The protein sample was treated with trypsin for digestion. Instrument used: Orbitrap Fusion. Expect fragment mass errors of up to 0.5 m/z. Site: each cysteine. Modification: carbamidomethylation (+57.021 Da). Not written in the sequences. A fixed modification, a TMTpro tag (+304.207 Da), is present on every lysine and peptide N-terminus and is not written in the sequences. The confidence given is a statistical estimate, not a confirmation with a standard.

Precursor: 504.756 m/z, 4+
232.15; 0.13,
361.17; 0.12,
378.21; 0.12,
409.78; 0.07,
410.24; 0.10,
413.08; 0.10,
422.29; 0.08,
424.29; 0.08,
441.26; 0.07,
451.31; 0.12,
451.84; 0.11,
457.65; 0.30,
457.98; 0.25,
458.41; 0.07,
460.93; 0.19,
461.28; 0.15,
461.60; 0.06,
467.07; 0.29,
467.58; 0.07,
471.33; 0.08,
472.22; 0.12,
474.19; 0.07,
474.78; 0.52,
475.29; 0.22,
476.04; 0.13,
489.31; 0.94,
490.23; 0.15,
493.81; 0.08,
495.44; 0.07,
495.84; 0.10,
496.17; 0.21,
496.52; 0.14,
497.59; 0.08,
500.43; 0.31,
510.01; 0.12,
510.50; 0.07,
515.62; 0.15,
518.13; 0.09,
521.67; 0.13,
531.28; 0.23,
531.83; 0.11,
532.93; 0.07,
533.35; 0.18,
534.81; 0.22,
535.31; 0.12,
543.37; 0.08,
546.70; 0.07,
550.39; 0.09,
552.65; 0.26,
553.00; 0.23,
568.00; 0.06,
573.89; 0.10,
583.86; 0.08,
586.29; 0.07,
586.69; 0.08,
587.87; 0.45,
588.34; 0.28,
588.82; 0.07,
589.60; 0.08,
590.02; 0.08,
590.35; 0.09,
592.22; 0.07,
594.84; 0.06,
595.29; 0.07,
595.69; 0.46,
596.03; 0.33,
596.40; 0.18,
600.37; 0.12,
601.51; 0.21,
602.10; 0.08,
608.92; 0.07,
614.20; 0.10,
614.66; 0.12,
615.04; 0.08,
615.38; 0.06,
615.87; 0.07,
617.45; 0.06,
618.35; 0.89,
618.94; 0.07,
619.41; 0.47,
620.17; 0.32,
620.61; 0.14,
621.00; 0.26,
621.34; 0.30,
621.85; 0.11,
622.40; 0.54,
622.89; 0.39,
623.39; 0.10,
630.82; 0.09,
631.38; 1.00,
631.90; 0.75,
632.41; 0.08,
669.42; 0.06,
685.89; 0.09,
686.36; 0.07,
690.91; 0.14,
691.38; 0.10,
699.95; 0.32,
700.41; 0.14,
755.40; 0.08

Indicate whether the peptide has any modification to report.
Modifications to report: none.

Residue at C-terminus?
Arginine [R].

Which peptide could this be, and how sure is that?
1) DREQDLLSHEQEGR (confidence 0.99)

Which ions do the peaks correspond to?
631.38,b8^2
489.31,y4
618.35,y5
474.78,b5^2
595.69,b12^3
587.87,b7^2
699.95,b9^2
500.43,prec-H2O^4
534.81,y9^2
490.23,y4+i
232.15,y2
361.17,y3
755.40,y6

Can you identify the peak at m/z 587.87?
For m/z 587.87, the assignment is b7^2: the first 7 residues (DREQDLL), charge 2+.

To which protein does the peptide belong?
Semenogelin-2 (SEMG2, Q95196), residues 656 to 669 (shared; other genes: 1).

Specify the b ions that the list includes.
b5, b7, b8, b9 and b12.

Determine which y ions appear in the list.
y2, y3, y4, y5, y6 and y9.